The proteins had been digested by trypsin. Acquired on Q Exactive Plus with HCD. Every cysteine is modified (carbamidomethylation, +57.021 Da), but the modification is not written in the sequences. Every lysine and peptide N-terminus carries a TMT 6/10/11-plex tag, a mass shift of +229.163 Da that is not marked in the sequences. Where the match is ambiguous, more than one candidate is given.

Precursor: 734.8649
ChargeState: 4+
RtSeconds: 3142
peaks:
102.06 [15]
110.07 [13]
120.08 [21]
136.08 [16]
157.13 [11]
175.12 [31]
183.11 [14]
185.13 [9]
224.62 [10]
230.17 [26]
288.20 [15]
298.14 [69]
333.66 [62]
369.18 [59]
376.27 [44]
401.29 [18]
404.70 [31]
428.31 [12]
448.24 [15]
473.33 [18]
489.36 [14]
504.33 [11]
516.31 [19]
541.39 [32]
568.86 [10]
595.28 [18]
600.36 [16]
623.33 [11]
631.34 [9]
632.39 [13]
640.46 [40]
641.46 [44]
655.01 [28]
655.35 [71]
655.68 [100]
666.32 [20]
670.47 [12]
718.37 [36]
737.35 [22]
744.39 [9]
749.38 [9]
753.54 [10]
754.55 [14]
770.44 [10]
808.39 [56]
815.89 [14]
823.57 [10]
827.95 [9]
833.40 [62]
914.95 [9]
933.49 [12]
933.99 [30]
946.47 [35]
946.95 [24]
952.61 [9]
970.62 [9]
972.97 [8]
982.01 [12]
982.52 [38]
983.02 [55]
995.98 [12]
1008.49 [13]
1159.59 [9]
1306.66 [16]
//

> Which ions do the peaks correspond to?
175.12	y1
288.20	y2
401.29	y3
516.31	y4
631.34	y5
718.37	y6
833.40	y7
1159.59	y10
1306.66	y11
972.97	y17++
1008.49	y18++
448.24	b2
595.28	b3
666.32	b4
737.35	b5
808.39	b6
815.89	b14++
995.98	b17++
744.39	b6-CH4SO
102.06	immonium E
110.07	immonium H
120.08	immonium F
230.17	cleaved tag

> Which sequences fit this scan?
AM(ox)M(ox)AAALADGESHLFNVLDSDDLIR
Conf.: 0.99

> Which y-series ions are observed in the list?
y1, y2, y3, y4, y5, y6, y7, y10, y11, y17 and y18.

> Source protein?
3-phosphoshikimate 1-carboxyvinyltransferase (aroA, A0ABX6NGV2), residues 22 to 46.

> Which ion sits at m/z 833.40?
m/z 833.40 corresponds to y7, i.e. the last 7 residues (DSDDLIR), charge 1+.